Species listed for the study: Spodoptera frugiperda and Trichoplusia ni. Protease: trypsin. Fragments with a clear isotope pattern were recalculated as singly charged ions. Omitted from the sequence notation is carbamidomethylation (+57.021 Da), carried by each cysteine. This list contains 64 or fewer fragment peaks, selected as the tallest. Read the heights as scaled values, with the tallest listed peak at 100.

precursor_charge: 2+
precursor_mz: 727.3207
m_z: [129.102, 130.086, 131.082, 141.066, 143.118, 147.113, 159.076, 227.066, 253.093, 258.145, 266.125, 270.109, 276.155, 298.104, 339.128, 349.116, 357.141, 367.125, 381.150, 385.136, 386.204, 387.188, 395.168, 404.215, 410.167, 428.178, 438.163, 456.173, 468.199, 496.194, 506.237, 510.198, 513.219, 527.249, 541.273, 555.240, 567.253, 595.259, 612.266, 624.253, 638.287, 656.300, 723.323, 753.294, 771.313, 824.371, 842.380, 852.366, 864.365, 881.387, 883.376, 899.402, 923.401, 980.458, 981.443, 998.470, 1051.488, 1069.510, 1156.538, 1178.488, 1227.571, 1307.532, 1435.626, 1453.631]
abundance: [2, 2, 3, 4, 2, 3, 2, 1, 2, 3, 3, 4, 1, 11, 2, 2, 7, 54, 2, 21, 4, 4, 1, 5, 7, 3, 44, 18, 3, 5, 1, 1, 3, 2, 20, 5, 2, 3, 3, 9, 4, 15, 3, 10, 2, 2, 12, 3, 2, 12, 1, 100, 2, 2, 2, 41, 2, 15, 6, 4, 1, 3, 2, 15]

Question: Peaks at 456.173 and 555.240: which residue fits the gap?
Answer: Between the peaks lies a gap of 99.067, matching valine (V), for which the residue mass is 99.068.

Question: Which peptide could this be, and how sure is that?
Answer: (pyro)-QDASAVGWDHQEK 99%

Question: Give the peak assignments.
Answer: {"147.113": "y1", "276.155": "y2", "404.215": "y3", "541.273": "y4", "656.300": "y5", "842.380": "y6", "899.402": "y7", "998.470": "y8", "1069.510": "y9", "1156.538": "y10", "1227.571": "y11", "227.066": "b2", "298.104": "b3", "385.136": "b4", "456.173": "b5", "555.240": "b6", "612.266": "b7", "1178.488": "b11", "1307.532": "b12", "129.102": "y1-18", "130.086": "y1-17", "258.145": "y2-18", "386.204": "y3-18", "387.188": "y3-17", "638.287": "y5-18", "824.371": "y6-18", "881.387": "y7-18", "980.458": "y8-18", "981.443": "y8-17", "1051.488": "y9-18", "367.125": "b4-18", "438.163": "b5-18", "270.109": "a3", "357.141": "a4", "428.178": "a5", "527.249": "a6", "1453.631": "prec", "131.082": "internal AS-28", "141.066": "internal AS-18", "159.076": "internal AS", "253.093": "internal DH", "266.125": "internal HQ", "381.150": "internal DHQ", "395.168": "internal HQE", "496.194": "internal GWDH", "510.198": "internal DHQE"}

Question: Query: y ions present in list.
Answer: y1, y2, y3, y4, y5, y6, y7, y8, y9, y10 and y11.

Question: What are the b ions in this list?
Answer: b2, b3, b4, b5, b6, b7, b11 and b12.